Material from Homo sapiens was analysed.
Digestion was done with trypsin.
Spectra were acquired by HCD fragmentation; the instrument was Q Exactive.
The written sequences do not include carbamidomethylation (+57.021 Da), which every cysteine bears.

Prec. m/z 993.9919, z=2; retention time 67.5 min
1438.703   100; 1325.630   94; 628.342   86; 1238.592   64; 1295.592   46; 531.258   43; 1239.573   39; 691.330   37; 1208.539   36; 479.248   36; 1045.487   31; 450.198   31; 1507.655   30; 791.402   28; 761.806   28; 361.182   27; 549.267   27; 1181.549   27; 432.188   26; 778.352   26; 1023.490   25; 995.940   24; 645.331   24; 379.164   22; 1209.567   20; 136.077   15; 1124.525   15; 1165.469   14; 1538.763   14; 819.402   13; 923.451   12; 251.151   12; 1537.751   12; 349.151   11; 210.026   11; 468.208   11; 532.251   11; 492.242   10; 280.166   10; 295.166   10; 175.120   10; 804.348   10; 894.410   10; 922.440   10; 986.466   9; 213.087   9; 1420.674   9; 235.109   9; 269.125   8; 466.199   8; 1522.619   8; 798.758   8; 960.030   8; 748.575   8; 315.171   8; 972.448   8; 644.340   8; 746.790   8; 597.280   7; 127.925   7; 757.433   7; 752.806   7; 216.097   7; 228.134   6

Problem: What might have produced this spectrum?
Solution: YANTVLSGGTTMYPGIADR
Confidence in the match: 0.99

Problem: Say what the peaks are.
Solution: 136.077 = imm. Y; 175.120 = y1; 216.097 = internal NT; 235.109 = b2; 349.151 = b3; 361.182 = y3; 432.188 = b4-H2O; 450.198 = b4; 531.258 = b5-H2O; 549.267 = b5; 628.342 = y6; 644.340 = b6-H2O; 645.331 = b6-NH3; 791.402 = y7; 922.440 = y8; 1023.490 = y9; 1124.525 = y10; 1181.549 = y11; 1238.592 = y12; 1325.630 = y13; 1420.674 = y14-H2O; 1438.703 = y14; 1537.751 = y15; 1538.763 = y15 isotope

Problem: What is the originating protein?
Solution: Actin, cytoplasmic 2 (ACTG1, P63261), residues 294 to 312 (not unique: other genes encoding it, 1).